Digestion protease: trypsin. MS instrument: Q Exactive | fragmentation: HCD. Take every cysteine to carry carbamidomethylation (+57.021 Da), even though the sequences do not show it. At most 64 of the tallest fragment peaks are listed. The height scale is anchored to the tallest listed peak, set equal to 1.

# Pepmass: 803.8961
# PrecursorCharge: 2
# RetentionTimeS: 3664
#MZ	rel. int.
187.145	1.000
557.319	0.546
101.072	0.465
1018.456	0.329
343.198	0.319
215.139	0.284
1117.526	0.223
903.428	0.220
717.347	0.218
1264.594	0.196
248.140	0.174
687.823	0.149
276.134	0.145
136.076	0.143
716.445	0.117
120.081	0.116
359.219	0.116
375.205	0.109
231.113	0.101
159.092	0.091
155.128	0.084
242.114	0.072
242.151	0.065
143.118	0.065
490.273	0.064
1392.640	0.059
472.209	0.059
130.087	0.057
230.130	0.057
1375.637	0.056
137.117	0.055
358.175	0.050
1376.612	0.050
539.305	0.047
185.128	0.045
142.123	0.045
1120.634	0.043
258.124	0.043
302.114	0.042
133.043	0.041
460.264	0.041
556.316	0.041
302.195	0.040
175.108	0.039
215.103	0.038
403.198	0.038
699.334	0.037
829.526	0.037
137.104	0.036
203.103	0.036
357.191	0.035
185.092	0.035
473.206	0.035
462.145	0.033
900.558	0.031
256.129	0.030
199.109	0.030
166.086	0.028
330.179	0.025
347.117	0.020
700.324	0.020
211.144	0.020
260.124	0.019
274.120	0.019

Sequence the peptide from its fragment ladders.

The neutral mass is 1605.778 Da for the 2+ precursor at m/z 803.8961.

y series, reading in from the C-terminus, initial value water plus a proton (19.018):
y1 155.128: +136.110 = K(+8.01)
y2 302.195: +147.067 = F
y3 359.219: +57.024 = G
y4 460.264: +101.045 = T
y5 557.319: +97.055 = P
y6 717.347: +160.028 = C(+57.02)
y7 903.428: +186.081 = W
y8 1018.456: +115.028 = D
y9 1117.526: +99.070 = V
y10 1264.594: +147.068 = F
y11 1392.640: +128.046 = Q
Last y -> MH+ (whole peptide): 214.14 = tentatively L/I + T, order unknown

The b ions, taken from the N-terminus, build up from a proton (1.007):
b2 215.139: +214.132 = tentatively L/I + T, order unknown
b3 343.198: +128.059 = Q
b4 490.273: +147.075 = F

Combined: <214.132>QFVDWCPTGFK[+8.0142]. These steps give only the mass of each gap.

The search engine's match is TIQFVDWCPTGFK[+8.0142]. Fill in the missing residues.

TI accounts for the 214.132 gap (calc. 214.132).
Whole peptide: calculated 1605.774 Da, measured 1605.778.

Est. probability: 99%
Marked peaks:
| m/z | ion |
|---|---|
| 187.15 | a2 |
| 557.32 | y5 |
| 101.07 | immonium Q |
| 1018.46 | y8 |
| 343.20 | b3 |
| 215.14 | b2 |
| 1117.53 | y9 |
| 903.43 | y7 |
| 717.35 | y6 |
| 1264.59 | y10 |
| 248.14 | int. QF-CO |
| 687.82 | y11-H2O^2+ |
| 276.13 | int. QF |
| 120.08 | immonium F |
| 359.22 | y3 |
| 375.21 | int. QFV |
| 159.09 | immonium W |
| 155.13 | y1 |
| 242.15 | int. IQ |
| 490.27 | b4 |
| 1392.64 | y11 |
| 1375.64 | y11-NH3 |
| 137.12 | y1-H2O |
| 539.31 | y5-H2O |
| 302.11 | int. DW |
| 133.04 | immonium C(cam) |
| 460.26 | y4 |
| 302.20 | y2 |
| 215.10 | int. VD |
| 403.20 | int. PTGF |
| 699.33 | y6-H2O |
| 462.15 | int. DWC |
| 256.13 | int. PTG |
| 199.11 | int. PT |
| 347.12 | int. WC |
| 700.32 | y6-NH3 |
| 274.12 | int. DW-CO |